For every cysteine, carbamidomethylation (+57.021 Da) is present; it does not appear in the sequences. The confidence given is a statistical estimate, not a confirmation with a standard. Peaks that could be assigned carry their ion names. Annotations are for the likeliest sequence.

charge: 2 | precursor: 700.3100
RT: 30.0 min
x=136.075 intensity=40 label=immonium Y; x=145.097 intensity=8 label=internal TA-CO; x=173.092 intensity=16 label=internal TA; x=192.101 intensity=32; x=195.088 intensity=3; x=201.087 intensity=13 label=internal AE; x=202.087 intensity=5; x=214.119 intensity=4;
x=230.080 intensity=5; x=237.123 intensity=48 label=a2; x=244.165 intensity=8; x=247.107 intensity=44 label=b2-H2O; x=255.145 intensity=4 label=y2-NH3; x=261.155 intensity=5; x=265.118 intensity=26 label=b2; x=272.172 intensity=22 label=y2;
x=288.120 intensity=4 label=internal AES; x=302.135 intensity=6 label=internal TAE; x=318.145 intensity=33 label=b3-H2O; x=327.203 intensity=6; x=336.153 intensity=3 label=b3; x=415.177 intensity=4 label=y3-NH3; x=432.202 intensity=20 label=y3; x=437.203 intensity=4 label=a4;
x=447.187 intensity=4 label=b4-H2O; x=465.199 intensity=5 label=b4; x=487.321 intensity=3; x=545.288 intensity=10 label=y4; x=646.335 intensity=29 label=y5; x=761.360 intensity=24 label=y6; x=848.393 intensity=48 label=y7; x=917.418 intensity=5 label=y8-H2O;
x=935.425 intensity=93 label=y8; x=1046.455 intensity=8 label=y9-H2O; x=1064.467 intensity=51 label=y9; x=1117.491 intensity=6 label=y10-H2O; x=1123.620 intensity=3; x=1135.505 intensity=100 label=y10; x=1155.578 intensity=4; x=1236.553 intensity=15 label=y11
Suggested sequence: YTAESSDTLCPR (confidence 0.99)
Molecular formula: C57H90N16O23S; Bonds covered: 10 of 11; Protein: Isoleucine--tRNA ligase, mitochondrial (IARS2, Q9NSE4); Protein positions: 993-1004; Observed mass: 1398.605 Da

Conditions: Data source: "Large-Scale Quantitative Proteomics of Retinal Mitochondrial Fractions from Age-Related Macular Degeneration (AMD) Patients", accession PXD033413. The biological source of the sample is Homo sapiens. Experimental condition: material: retinal pigment epithelium, organelle-enriched fraction; clinical group: early AMD (Minnesota Grading System stage 2). The sample was digested using trypsin. Spectrometer: Orbitrap Fusion Lumos.